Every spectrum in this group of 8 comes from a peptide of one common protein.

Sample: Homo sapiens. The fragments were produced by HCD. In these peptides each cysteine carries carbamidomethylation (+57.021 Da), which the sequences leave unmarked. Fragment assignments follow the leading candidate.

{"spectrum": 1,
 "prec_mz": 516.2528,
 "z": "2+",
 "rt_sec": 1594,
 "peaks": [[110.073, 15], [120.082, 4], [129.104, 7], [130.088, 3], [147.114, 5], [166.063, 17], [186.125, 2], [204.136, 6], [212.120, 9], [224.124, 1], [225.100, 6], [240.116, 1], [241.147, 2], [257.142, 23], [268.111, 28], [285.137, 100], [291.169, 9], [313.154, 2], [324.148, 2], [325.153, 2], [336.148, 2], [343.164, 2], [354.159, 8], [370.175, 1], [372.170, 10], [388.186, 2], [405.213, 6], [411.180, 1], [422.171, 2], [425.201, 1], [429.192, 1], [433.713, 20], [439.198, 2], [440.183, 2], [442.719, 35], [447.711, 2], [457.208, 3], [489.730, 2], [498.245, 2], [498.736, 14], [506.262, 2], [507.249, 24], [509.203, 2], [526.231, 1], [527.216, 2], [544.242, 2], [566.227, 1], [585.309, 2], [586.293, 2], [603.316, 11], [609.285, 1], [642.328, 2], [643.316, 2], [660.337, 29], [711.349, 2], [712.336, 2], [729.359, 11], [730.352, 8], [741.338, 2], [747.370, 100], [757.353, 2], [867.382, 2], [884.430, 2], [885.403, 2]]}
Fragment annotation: y1 (147.114); y2 (204.136); y3 (291.169); y4 (405.213); y5 (506.262); y6 (603.316); y7 (660.337); y8 (747.370); y9 (884.430); y9^2 (442.719); b2 (285.137); b3 (372.170); b4 (429.192); b7 (741.338); y1-H2O (129.104); y1-NH3 (130.088); y2-H2O (186.125); y4-NH3 (388.186); y6-H2O (585.309); y6-NH3 (586.293); y7-H2O (642.328); y7-NH3 (643.316); y8-H2O (729.359); y9-H2O^2 (433.713); b3-H2O (354.159); b4-H2O (411.180); b6-H2O (609.285); b9-H2O (867.382); a2 (257.142); parent-H2O^2 (507.249); internal HS (225.100); internal PTN (313.154); internal SGPT (343.164); internal GPTN (370.175); internal PTNSG (457.208); Imm-H (110.073); Imm-F (120.082)
Peptide call: FHSGPTNSGK (0.99)

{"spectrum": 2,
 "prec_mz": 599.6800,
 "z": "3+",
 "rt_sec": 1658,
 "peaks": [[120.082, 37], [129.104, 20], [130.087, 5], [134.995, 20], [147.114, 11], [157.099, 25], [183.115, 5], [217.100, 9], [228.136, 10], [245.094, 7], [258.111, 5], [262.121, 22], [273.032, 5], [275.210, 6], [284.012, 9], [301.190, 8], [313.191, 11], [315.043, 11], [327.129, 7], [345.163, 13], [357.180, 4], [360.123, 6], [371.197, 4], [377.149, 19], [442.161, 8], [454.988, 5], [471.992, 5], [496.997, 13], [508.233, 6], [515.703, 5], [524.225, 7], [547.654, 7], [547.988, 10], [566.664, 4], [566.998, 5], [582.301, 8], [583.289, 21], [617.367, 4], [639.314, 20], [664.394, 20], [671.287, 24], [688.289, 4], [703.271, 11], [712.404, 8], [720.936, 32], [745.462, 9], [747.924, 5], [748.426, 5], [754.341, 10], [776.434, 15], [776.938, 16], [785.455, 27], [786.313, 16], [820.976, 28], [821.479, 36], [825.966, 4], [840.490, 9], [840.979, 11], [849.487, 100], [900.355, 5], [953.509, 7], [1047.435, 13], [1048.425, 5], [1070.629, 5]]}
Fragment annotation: y1 (147.114); y2 (275.210); y5 (617.367); y6 (745.462); y9 (1070.629); y11^2 (664.394); y12^2 (720.936); y13^2 (785.455); y14^2 (820.976); y14^3 (547.654); y15^2 (849.487); y15^3 (566.664); b2 (157.099); b3 (228.136); b4 (357.180); b15^2 (825.966); y1-NH3 (130.087); y13-NH3^2 (776.938); y15-H2O^2 (840.490); y15-NH3^2 (840.979); a2 (129.104); internal GAE (258.111); internal GAEL (371.197); y14^3+i (547.988); y15^3+i (566.998); y14^2+i (821.479)
Peptide call: VGAELTRPLDKNEVKK (0.90)

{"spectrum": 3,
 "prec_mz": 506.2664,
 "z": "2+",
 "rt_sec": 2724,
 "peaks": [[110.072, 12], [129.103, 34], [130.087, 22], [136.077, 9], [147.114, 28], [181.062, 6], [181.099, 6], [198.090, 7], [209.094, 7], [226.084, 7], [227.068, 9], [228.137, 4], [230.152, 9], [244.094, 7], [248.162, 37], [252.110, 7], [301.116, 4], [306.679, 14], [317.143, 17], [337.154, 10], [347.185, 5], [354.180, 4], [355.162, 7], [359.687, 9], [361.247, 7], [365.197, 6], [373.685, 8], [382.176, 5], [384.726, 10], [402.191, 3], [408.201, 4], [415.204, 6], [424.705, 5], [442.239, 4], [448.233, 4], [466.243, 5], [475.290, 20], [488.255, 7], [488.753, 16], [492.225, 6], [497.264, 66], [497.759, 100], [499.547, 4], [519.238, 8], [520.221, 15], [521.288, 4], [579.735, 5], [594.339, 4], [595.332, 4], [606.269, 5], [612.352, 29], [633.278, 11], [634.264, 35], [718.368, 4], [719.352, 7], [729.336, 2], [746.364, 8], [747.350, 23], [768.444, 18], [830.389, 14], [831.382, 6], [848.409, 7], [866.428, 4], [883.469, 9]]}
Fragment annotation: y1 (147.114); y2 (248.162); y3 (361.247); y4 (475.290); y5 (612.352); y5^2 (306.679); y7 (768.444); y7^2 (384.726); y8 (883.469); y8^2 (442.239); b2 (244.094); b3 (301.116); y1-H2O (129.103); y1-NH3 (130.087); y2-H2O (230.152); y5-H2O (594.339); b2-H2O (226.084); b2-NH3 (227.068); b4-H2O (382.176); b5-H2O (519.238); b5-NH3 (520.221); b6-H2O (633.278); b6-NH3 (634.264); b6-H2O^2 (317.143); b7-H2O (746.364); b7-NH3 (747.350); b7-H2O^2 (373.685); b8-NH3^2 (424.705); parent-H2O^2 (497.264); parent-NH3^2 (497.759); internal NI (228.137); internal HN (252.110); internal HNI (365.197); internal GVHN (408.201); internal HNIT (466.243); Imm-H (110.072)
Peptide call: QDGVHNITK (0.99)

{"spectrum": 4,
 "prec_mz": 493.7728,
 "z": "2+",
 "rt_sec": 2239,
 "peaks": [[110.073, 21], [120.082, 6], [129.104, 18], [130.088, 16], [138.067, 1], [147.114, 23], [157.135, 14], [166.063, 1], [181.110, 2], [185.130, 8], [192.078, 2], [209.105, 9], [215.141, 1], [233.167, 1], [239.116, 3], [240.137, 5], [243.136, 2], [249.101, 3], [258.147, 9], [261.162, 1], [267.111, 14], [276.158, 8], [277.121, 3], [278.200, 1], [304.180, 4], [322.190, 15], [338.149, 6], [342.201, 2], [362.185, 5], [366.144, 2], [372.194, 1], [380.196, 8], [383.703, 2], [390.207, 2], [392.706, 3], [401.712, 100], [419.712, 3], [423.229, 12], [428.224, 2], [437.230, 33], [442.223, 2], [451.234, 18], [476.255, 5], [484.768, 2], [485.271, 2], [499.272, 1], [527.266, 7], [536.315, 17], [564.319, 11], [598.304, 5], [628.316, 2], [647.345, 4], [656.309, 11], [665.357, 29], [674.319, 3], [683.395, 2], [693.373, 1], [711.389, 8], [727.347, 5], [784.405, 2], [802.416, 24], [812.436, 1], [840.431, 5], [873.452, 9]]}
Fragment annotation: y1 (147.114); y2 (276.158); y3 (423.229); y4 (536.315); y5 (665.357); y6 (802.416); y6^2 (401.712); y7 (873.452); y7^2 (437.230); b2 (185.130); b3 (322.190); b4 (451.234); b5 (564.319); b6 (711.389); b7 (840.431); y1-H2O (129.104); y1-NH3 (130.088); y2-H2O (258.147); y5-H2O (647.345); y6-H2O (784.405); y6-H2O^2 (392.706); y7-H2O^2 (428.224); b3-H2O (304.180); b6-H2O (693.373); a2 (157.135); a6 (683.395); a7 (812.436); parent-H2O^2 (484.768); internal AH-CO (181.110); internal AH (209.105); internal EI-CO (215.141); internal IF-CO (233.167); internal HE-CO (239.116); internal EI (243.136); internal HE-H2O (249.101); internal IF (261.162); internal HE (267.111); internal FE (277.121); internal AHE (338.149); internal HEI-H2O (362.185); internal EIF-H2O (372.194); internal HEI (380.196); internal EIF (390.207); internal HEIF (527.266); Imm-H (110.073); Imm-F (120.082); parent-H2O^2+i (485.271)
Peptide call: LAHEIFEK (0.99)

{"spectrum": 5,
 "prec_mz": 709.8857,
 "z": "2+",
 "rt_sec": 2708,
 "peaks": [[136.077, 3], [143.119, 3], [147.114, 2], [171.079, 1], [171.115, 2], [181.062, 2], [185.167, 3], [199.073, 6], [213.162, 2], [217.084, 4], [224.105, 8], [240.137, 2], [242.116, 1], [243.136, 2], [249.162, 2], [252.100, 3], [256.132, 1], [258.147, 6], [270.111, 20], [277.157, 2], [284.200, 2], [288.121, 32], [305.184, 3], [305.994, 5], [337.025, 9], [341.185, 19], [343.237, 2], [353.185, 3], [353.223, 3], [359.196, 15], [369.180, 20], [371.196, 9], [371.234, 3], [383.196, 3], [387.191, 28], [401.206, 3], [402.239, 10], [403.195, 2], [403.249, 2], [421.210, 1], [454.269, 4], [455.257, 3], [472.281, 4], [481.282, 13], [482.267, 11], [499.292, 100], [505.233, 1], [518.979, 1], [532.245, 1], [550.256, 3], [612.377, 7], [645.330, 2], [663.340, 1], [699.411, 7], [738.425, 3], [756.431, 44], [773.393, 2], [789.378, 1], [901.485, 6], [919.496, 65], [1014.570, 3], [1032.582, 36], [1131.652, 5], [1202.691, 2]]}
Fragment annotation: y1 (147.114); y3 (305.184); y4 (402.239); y5 (499.292); y6 (612.377); y7 (699.411); y8 (756.431); y9 (919.496); y10 (1032.582); y11 (1131.652); y12 (1202.691); b2 (217.084); b3 (288.121); b4 (387.191); b6 (663.340); y5-H2O (481.282); y8-H2O (738.425); y9-H2O (901.485); y10-H2O (1014.570); b2-H2O (199.073); b3-H2O (270.111); b4-H2O (369.180); b5-H2O (482.267); b6-H2O (645.330); b8-H2O (789.378); a4 (359.196); internal AV-CO (143.119); internal AV (171.115); internal VI-CO (185.167); internal VI (213.162); internal SAV-H2O (240.137); internal IY-CO (249.162); internal PGT (256.132); internal SAV (258.147); internal IY (277.157); internal AVI (284.200); internal PPGT (353.185); internal SAVI (371.234); internal IYGS (421.210); Imm-Y (136.077)
Peptide call: ESAVIYGSLPPGTK (0.99)

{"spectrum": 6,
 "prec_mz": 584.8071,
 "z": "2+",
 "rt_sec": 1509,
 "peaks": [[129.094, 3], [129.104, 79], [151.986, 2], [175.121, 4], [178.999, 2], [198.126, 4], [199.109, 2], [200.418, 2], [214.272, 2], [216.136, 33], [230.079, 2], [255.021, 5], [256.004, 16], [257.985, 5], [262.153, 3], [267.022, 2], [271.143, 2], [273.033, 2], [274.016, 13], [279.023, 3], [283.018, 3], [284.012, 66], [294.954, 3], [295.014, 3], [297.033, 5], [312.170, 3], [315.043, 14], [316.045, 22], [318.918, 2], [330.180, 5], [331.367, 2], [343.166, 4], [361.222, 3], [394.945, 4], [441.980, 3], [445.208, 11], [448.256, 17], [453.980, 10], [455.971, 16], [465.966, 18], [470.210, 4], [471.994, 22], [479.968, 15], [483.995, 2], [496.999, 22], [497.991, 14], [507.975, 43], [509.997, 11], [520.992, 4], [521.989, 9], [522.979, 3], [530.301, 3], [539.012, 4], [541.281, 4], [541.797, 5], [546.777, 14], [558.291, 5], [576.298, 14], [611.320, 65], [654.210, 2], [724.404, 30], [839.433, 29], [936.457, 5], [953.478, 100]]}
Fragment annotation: y1 (175.121); y2 (262.153); y3 (361.222); y4 (448.256); y5 (611.320); y6 (724.404); y7 (839.433); y8 (953.478); b2 (216.136); b3 (330.180); b4 (445.208); b5 (558.291); y8-NH3 (936.457); b2-H2O (198.126); b2-NH3 (199.109); b3-H2O (312.170); a5 (530.301); parent-NH3^2 (576.298); internal ND (230.079); internal NDI (343.166)
Peptide call: SKNDIYSVSR (0.99)

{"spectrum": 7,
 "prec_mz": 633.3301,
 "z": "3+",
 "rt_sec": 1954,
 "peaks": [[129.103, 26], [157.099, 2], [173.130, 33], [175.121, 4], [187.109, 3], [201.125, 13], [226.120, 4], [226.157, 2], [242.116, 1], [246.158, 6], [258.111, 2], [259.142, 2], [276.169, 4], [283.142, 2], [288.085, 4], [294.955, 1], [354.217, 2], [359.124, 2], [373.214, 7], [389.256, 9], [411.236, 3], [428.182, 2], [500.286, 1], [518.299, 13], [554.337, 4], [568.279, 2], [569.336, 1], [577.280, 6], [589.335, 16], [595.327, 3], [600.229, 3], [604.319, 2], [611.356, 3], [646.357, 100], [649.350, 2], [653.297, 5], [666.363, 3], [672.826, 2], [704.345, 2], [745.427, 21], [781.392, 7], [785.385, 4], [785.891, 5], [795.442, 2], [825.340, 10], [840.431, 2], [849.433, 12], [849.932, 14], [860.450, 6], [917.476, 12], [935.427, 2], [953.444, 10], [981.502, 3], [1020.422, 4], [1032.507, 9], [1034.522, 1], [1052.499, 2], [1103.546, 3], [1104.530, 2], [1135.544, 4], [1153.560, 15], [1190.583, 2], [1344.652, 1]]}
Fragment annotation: y1 (175.121); y2 (276.169); y3 (389.256); y4 (518.299); y5 (589.335); y6 (646.357); y7 (745.427); y7^2 (373.214); y8 (860.450); y9 (917.476); y10 (1032.507); y11 (1103.546); y12 (1190.583); y14 (1344.652); y14^2 (672.826); y16^2 (785.385); y17^2 (849.433); b2 (201.125); b5 (554.337); b6 (611.356); b8 (795.442); b10 (981.502); b12 (1153.560); b12^2 (577.280); y2-NH3 (259.142); y4-H2O (500.286); y17-H2O^2 (840.431); b12-H2O (1135.544); b12-H2O^2 (568.279); a2 (173.130); internal VG-CO (129.103); internal VG (157.099); internal PQ (226.120); internal KP (226.157); internal GPS (242.116); internal GAE (258.111); internal PQG (283.142); internal DGD (288.085); internal KPQ (354.217); internal ADGD (359.124); internal KPQG (411.236); internal PSADG (428.182); y16^2+i (785.891); y17^2+i (849.932)
Peptide call: TVKPQGPSADGDVGAELTR (0.99)

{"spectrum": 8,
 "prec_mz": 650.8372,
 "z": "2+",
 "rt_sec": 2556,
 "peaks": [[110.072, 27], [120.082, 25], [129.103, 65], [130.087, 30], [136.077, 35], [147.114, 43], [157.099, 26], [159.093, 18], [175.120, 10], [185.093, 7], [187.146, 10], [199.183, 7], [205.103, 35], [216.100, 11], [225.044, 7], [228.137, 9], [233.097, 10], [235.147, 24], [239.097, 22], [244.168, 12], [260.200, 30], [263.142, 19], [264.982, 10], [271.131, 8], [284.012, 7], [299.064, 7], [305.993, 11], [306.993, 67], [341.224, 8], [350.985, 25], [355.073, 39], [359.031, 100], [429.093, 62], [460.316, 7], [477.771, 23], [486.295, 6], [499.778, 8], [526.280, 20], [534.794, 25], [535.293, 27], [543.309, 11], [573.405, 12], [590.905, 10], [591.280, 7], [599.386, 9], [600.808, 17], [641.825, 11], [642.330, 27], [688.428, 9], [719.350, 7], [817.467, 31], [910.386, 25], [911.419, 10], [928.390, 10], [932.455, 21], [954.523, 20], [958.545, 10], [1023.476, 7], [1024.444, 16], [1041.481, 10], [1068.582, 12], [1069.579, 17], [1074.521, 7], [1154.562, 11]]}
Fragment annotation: y1 (147.114); y2 (260.200); y4 (460.316); y5 (573.405); y6 (688.428); y7 (817.467); y8 (954.523); y8^2 (477.771); y9 (1068.582); y9^2 (534.794); b2 (233.097); b8 (928.390); b9 (1041.481); b10 (1154.562); y1-H2O (129.103); y1-NH3 (130.087); y9-NH3^2 (526.280); b8-H2O (910.386); b9-H2O (1023.476); b9-NH3 (1024.444); a2 (205.103); parent-H2O^2 (641.825); parent-NH3^2 (642.330); Imm-H (110.072); y9^2+i (535.293)
Peptide call: TMNHEDLSLLK (0.99)

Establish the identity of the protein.
ATP-dependent RNA helicase SUPV3L1, mitochondrial (SUPV3L1, Q8IYB8).

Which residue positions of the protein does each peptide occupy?
TVKPQGPSADGDVGAELTR (68-86), VGAELTRPLDKNEVKK (80-95), FHSGPTNSGK (204-213), LAHEIFEK (236-243), SKNDIYSVSR (374-383), ESAVIYGSLPPGTK (391-404), TMNHEDLSLLK (485-495), QDGVHNITK (667-675).

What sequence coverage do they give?
11% of the protein: 90 of 786 residues.